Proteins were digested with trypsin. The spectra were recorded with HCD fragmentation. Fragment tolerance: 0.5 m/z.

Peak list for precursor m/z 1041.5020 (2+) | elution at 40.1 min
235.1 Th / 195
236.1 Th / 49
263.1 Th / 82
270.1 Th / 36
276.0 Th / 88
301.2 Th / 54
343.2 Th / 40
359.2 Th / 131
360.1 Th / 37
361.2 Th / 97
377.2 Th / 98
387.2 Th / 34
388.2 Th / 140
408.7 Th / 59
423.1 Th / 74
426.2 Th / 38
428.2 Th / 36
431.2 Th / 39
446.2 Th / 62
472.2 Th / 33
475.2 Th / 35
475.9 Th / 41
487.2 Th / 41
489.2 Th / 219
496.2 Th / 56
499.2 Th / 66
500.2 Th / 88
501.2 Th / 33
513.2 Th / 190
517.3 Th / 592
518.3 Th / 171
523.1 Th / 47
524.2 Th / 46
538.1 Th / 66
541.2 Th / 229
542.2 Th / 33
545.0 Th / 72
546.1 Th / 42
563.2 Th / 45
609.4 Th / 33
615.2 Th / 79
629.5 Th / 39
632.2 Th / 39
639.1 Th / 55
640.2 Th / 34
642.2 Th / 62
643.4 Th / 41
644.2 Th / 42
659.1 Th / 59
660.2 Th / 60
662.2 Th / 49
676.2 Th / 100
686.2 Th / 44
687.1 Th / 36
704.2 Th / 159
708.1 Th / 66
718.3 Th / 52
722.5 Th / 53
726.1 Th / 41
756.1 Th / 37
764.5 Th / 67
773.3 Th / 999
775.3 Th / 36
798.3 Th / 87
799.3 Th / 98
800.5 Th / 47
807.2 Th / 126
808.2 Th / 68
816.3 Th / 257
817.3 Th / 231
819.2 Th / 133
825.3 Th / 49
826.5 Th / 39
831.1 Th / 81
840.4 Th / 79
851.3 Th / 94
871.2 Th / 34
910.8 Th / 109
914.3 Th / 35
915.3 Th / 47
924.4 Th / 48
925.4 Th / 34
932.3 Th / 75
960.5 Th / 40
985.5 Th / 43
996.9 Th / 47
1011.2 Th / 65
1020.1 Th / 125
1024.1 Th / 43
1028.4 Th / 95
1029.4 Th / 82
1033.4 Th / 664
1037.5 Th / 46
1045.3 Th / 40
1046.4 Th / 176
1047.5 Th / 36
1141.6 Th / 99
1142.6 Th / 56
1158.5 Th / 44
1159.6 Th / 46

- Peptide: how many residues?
  A total of 18 residues.

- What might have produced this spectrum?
  YVC[Carbamidomethyl]DTSVVLNDALDEGRR (prob. 0.99)

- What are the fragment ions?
  - a2, 235.1
- b2, 263.1
- y3, 388.2
- b3, 423.1
- y4-H2O, 499.2
- y4-NH3, 500.2
- y4-NH3+i, 501.2
- y4, 517.3
- y4+i, 518.3
- b4, 538.1
- y5, 632.2
- b5, 639.1
- y14^2, 773.3
- y7-H2O, 798.3
- y7-NH3, 799.3
- y7-NH3+i, 800.5
- b7-H2O, 807.2
- b7-H2O+i, 808.2
- y7, 816.3
- b7, 825.3
- y16^2, 910.8
- b8, 924.4
- b8+i, 925.4
- y9-NH3, 1028.4
- precursor-NH3^2, 1033.4
- b9, 1037.5
- y10-NH3, 1141.6
- y10-NH3+i, 1142.6
- y10, 1158.5